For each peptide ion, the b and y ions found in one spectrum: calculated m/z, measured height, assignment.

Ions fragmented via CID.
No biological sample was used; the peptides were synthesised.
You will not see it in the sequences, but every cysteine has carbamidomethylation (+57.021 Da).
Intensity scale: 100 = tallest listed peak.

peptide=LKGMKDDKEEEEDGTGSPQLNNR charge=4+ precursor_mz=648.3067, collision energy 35
202.106 1 (y3^2)
225.128 1 (b6^3)
242.186 2 (b2)
258.648 2 (y4^2)
263.471 1 (b7^3)
279.675 1 (b5^2)
289.162 3 (y2)
299.208 1 (b3)
306.169 1 (b8^3)
322.677 1 (y5^2)
337.189 1 (b6^2)
349.183 1 (b9^3)
371.204 100 (y6^2)
392.197 1 (b10^3)
394.702 1 (b7^2)
403.205 27 (y3)
458.750 1 (b8^2)
478.226 1 (b12^3)
493.754 1 (y9^2)
516.289 50 (y4)
516.568 50 (b13^3)
522.265 1 (y10^2)
558.343 1 (b5)
569.258 2 (b15^3)
588.265 3 (b16^3)
601.610 1 (y16^3)
644.300 1 (y12^2)
644.347 1 (y5)
649.626 5 (b18^3)
652.314 2 (b11^2)
673.370 3 (b6)
708.821 1 (y13^2)
716.835 2 (b12^2)
720.993 2 (y19^3)
741.400 28 (y6)
764.673 1 (y20^3)
773.342 1 (y14^2)
774.348 5 (b13^2)
783.680 2 (y21^3)
788.397 2 (b7)
802.859 4 (b14^2)
806.036 4 (b22^3)
826.378 1 (y22^3)
828.432 2 (y7)
837.864 1 (y15^2)
853.383 11 (b15^2)
881.894 21 (b16^2)
885.454 2 (y8)
916.492 39 (b8)
925.410 66 (b17^2)
959.425 1 (y17^2)
973.936 1 (b18^2)
986.501 1 (y9)
1037.965 12 (b19^2)
1043.523 1 (y10)
1045.535 1 (b9)
1080.986 1 (y19^2)
1094.507 1 (b20^2)
1158.550 1 (y11)
1174.577 1 (b10)
1287.592 1 (y12)
1303.620 1 (b11)
1432.662 1 (b12)
1547.689 1 (b13)
1604.711 1 (b14)
1762.780 1 (b16)

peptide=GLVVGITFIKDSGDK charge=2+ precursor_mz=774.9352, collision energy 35
262.140 1 (y2)
270.181 17 (b3)
319.161 2 (y3)
369.250 4 (b4)
406.193 37 (y4)
426.271 7 (b5)
455.237 1 (y8^2)
505.761 4 (y9^2)
521.220 25 (y5)
539.355 9 (b6)
562.303 4 (y10^2)
572.342 1 (b11^2)
590.814 38 (y11^2)
640.348 86 (y12^2)
640.403 86 (b7)
644.369 2 (b13^2)
649.315 22 (y6)
689.882 42 (y13^2)
701.882 2 (b14^2)
746.424 9 (y14^2)
762.399 22 (y7)
787.471 4 (b8)
900.555 10 (b9)
909.468 40 (y8)
1010.515 100 (y9)
1028.650 1 (b10)
1123.599 23 (y10)
1143.677 46 (b11)
1180.621 94 (y11)
1230.709 4 (b12)
1279.689 30 (y12)
1287.731 2 (b13)
1378.758 3 (y13)
1402.758 11 (b14)

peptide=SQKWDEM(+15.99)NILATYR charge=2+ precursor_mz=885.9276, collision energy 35
338.182 10 (y2)
344.193 6 (b3)
439.230 27 (y3)
461.192 1 (b7^2)
499.260 1 (y8^2)
510.267 40 (y4)
518.214 1 (b8^2)
530.272 32 (b4)
563.782 1 (y9^2)
574.756 1 (b9^2)
621.295 1 (y10^2)
623.351 75 (y5)
631.298 1 (b10^2)
645.299 25 (b5)
714.335 2 (y11^2)
717.340 1 (b12^2)
736.435 31 (y6)
774.342 14 (b6)
778.382 100 (y12^2)
798.872 3 (b13^2)
842.412 12 (y13^2)
850.478 25 (y7)
921.377 5 (b7)
997.514 32 (y8)
1035.420 10 (b8)
1126.556 37 (y9)
1148.504 31 (b9)
1241.583 68 (y10)
1261.588 16 (b10)
1332.625 16 (b11)
1427.662 78 (y11)
1433.673 6 (b12)
1555.757 7 (y12)
1596.736 7 (b13)

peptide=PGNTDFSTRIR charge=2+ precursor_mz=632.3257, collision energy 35
269.124 13 (b3)
288.203 7 (y2)
370.172 9 (b4)
390.230 45 (y6^2)
444.304 5 (y3)
447.743 8 (y7^2)
485.199 81 (b5)
488.728 3 (b9^2)
498.267 9 (y8^2)
545.270 16 (b10^2)
545.352 16 (y4)
555.289 15 (y9^2)
583.799 14 (y10^2)
719.299 9 (b7)
779.452 100 (y6)
820.347 2 (b8)
894.479 7 (y7)
976.448 15 (b9)
995.527 3 (y8)
1089.532 23 (b10)
1109.570 1 (y9)
1166.591 1 (y10)

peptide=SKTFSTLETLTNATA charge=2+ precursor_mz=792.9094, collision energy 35
262.140 1 (y3)
317.182 3 (b3)
376.183 5 (y4)
383.211 1 (b7^2)
464.250 7 (b4)
477.230 15 (y5)
498.256 2 (b9^2)
551.282 9 (b5)
590.314 16 (y6)
605.322 4 (b11^2)
652.330 18 (b6)
662.343 6 (b12^2)
691.362 41 (y7)
697.862 17 (b13^2)
748.386 100 (b14^2)
749.393 19 (y14^2)
765.414 44 (b7)
820.405 14 (y8)
894.457 40 (b8)
933.489 11 (y9)
995.504 25 (b9)
1034.536 5 (y10)
1108.589 43 (b10)
1121.568 8 (y11)
1209.636 18 (b11)
1268.637 4 (y12)
1323.679 8 (b12)
1369.685 4 (y13)
1394.716 15 (b13)